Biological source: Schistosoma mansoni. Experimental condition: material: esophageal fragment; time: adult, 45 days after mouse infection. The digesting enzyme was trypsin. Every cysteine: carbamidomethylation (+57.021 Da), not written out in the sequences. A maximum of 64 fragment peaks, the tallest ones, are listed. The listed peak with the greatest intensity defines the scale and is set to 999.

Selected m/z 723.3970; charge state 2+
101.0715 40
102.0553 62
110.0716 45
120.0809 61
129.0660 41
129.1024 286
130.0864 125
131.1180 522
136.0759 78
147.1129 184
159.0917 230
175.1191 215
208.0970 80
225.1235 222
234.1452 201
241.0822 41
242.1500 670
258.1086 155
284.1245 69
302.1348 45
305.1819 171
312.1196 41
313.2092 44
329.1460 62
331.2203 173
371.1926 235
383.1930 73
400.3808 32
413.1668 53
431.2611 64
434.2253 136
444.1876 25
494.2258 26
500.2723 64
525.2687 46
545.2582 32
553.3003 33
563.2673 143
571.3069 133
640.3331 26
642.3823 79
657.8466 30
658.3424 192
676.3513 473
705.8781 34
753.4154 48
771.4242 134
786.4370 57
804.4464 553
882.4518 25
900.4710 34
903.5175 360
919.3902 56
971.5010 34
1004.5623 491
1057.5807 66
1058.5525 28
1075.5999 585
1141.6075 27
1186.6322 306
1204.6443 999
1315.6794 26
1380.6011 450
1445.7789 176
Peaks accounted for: y1+ 147.11, y2+ 234.15, y3+ 305.18, y4+ 434.23, y5+ 563.27, y6+ 676.35, y7+ 804.45, y8+ 903.52, y9+ 1004.56, y10+ 1075.60, y11+ 1204.64, b2+ 242.15, b3+ 371.19, b10+ 1141.61, b10++ 571.31, y1-H2O+ 129.10, y1-NH3+ 130.09, y5-H2O+ 545.26, y6-H2O+ 658.34, y7-H2O+ 786.44, y10-H2O+ 1057.58, y11-H2O+ 1186.63, y12-NH3+ 1315.68, y12-H2O++ 657.85, b2-NH3+ 225.12, b5-H2O+ 525.27, b7-NH3+ 753.42, precursor+ 1445.78, QE internal 258.11, EAT-H2O internal 284.12, EAT internal 302.13, QEA internal 329.15, KLEE internal 500.27, Q immonium 101.07, E immonium 102.06
Peptide candidates:
* LQEATVKLEEASK [very strong, 99%]
Calculated mass: 1444.7773 Da | Share of listed intensity explained: 73% | Cleavages seen: 11 of 12 | Neutral mass: 1444.779 Da | Order taken from the database: L1-Q2